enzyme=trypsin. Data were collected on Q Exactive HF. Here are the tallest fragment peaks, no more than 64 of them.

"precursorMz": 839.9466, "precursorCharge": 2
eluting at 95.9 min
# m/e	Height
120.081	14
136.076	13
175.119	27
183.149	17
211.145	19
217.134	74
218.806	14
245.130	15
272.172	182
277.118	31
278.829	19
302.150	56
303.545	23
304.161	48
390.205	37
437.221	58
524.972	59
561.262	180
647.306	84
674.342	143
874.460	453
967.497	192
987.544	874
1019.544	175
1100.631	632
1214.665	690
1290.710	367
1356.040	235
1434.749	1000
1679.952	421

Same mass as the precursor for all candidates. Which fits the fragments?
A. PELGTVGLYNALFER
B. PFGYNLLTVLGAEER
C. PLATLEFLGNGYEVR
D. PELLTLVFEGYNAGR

The answer is B, PFGYNLLTVLGAEER.

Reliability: 99%
Peak labels: 1434.749 [y13]; 987.544 [y9]; 1214.665 [y11]; 1100.631 [y10]; 874.460 [y8]; 561.262 [y5]; 674.342 [y6]; 217.134 [a2]; 302.150 [b3]; 304.161 [y2]; 175.119 [y1]; 245.130 [b2]; 120.081 [F immonium]; 136.076 [Y immonium]